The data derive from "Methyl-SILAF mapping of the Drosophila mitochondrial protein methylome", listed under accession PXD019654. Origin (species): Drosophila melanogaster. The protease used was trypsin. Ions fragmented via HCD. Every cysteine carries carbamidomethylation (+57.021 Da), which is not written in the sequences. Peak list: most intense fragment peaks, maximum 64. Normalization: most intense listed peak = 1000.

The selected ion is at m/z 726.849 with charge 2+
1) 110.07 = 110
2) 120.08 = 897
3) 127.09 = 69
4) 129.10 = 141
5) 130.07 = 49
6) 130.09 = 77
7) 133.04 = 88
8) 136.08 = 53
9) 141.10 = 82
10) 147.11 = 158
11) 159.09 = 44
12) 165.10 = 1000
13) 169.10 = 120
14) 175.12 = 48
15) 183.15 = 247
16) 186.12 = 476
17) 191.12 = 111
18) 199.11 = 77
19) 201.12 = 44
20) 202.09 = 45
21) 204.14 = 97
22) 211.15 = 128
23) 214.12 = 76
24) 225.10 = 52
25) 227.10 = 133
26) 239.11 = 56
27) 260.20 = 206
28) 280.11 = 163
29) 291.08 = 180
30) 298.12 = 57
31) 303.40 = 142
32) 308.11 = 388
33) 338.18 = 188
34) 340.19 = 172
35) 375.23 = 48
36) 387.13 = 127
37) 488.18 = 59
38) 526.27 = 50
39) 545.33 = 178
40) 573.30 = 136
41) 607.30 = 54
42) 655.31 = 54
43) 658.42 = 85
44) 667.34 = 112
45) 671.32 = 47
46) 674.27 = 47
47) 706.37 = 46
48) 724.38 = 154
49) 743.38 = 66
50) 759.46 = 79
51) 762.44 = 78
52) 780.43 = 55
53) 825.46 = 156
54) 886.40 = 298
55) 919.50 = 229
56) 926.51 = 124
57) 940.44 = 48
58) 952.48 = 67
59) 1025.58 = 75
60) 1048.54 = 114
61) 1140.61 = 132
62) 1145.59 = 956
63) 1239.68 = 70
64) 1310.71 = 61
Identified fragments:
y1 +K	147.11
y2 +I	260.20
y3 +D	375.23
y5 +GL	545.33
y6 +L	658.42
y7 +T	759.46
y8 +C	919.50
y9 +E	1048.54
y10 +P	1145.59
y10++	573.30
b2 +FC	308.11
y1-H2O	129.10
y1-NH3	130.09
a2	280.11
int. CPE	387.13
int. PECT	488.18
F immonium	120.08
C(cam) immonium	133.04
Peptide matches:
1. FCPECTLGLDIK	firm, 99%
Share of listed intensity explained: 42%
Bond coverage: 9 of 11
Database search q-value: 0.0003
From protein: Large ribosomal subunit protein mL66 (mRpS18A, Q8IGA1)
Protein's organism: Drosophila melanogaster
Neutral mass: 1451.683 Da
Probable second peptide in the scan: HTLSWVCNDNGDITLDYR, 3+, precursor 727.00. Ions: y1 175.12, b2 239.11, y2 338.18, y5 667.34, b6 724.38, y6 780.43, y8 952.48